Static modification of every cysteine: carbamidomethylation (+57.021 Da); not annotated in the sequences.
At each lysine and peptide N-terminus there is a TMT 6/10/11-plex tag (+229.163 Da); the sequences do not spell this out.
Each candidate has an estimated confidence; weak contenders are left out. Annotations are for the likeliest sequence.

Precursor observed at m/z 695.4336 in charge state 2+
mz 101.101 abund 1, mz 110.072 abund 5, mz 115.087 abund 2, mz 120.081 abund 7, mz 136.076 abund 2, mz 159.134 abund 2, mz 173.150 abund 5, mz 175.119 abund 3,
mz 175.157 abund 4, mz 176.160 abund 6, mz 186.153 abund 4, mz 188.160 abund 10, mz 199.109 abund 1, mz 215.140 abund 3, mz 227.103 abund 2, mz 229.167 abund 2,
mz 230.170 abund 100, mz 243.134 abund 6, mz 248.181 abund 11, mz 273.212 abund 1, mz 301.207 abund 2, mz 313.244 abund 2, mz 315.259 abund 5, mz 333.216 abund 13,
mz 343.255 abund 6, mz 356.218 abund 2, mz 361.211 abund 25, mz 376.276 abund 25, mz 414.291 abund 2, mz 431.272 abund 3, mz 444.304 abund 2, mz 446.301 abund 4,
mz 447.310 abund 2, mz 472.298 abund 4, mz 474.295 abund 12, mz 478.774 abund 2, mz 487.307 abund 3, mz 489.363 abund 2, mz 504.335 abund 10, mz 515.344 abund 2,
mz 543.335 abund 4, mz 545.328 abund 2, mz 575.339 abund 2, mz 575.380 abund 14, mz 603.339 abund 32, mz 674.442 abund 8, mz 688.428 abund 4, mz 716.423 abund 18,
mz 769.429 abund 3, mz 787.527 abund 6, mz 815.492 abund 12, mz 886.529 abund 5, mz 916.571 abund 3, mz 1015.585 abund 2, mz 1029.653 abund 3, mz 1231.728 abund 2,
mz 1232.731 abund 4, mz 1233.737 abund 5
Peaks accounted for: 215.140 is internal-LE-CO | 230.170 is cleaved tag | 243.134 is internal-LE | 333.216 is a1+ | 356.218 is internal-LEL | 361.211 is b1+ | 376.276 is y1+ | 446.301 is a2+ | 474.295 is b2+ | 487.307 is y2-NH3+ | 504.335 is y2+ | 575.339 is a3+ | 603.339 is b3+ | 674.442 is y4+ | 688.428 is a4+ | 716.423 is b4+ | 787.527 is y5+ | 815.492 is b5+ | 886.529 is b6+ | 916.571 is y6+ | 1029.653 is y7+
Leading candidate: MLELVAQK
Probability: 99%
Runners-up: none
Calculated mass: 1388.8467 Da; Precursor mass error: +4.3 ppm; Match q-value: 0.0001; Protein's organism: Mus musculus; Observed mass: 1388.853 Da; Order not fixed by the main ion series: none

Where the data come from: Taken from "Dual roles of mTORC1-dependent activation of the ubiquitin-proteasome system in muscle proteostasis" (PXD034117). Source organism: Mus musculus. Sample conditions: material: skeletal muscle. Peptides were produced with trypsin as the protease. MS instrument: Q Exactive HF.